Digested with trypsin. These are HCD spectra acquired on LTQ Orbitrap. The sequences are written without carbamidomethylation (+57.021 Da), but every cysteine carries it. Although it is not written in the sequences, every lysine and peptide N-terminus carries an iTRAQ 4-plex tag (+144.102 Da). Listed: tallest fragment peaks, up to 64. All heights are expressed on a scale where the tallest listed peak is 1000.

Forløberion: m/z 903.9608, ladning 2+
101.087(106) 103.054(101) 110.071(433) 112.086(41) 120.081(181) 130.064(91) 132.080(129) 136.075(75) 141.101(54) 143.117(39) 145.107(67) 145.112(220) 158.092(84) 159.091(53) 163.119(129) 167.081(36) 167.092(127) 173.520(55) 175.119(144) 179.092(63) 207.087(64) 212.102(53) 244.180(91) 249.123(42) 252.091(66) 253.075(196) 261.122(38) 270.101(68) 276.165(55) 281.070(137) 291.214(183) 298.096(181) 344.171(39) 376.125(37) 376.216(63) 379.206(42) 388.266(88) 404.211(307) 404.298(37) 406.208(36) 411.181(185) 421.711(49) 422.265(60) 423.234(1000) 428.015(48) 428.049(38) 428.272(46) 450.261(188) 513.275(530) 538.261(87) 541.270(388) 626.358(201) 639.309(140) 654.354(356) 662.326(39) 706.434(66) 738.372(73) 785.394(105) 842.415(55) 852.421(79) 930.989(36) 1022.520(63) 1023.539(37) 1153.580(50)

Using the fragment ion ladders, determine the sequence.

The precursor at m/z 903.9608 with charge 2+ has a neutral mass of 1805.907 Da.

y ladder from the C-terminus, baseline water + proton = 19.018:
y1 175.119: +156.101 = R
y2 276.165: +101.046 = T
y3 423.234: +147.069 = F
y4 538.261: +115.027 = D
y5 639.309: +101.048 = T
y6 738.372: +99.063 = V
y7 852.421: +114.049 = N
y9 1022.520: +170.099 = a gap that may be A + V, or G + L/I (this step gives no order)
y10 1153.580: +131.060 = M
What is left from the last y ion to MH+: 653.33 = a gap (residues unknown)

We read the b series from the N-terminus, starting from a proton (1.007):
b1 244.180: +243.173 = V with the terminal +144.10
b2 404.211: +160.031 = C(+57.02)
b3 541.270: +137.059 = H
b4 654.354: +113.084 = L/I
b5 785.394: +131.040 = M
b6 842.415: +57.021 = G

b 842.415 plus y 852.421 differs from the neutral mass plus two protons by 113.09 = L/I

The matched sequence, VCHLMGINVTDFTR, has a theoretical mass of 1805.904 Da. The masses do not tell L from I, so that choice is not read from the ladders.

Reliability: 99%
Fragment assignments: 423.234 is y(3); 513.275 is a(3); 110.071 is imm H; 541.270 is b(3); 654.354 is b(4); 404.211 is b(2); 626.358 is a(4); 411.181 is internal CHL; 298.096 is internal CH; 120.081 is imm F; 175.119 is y(1); 639.309 is y(5); 785.394 is b(5); 244.180 is b(1); 538.261 is y(4); 158.092 is y(1)-NH3; 852.421 is y(7); 738.372 is y(6); 270.101 is internal CH-CO; 1022.520 is y(9); 376.216 is a(2); 842.415 is b(6); 276.165 is y(2); 1153.580 is y(10); 249.123 is internal FT; 112.086 is imm R-NH3; 406.208 is y(3)-NH3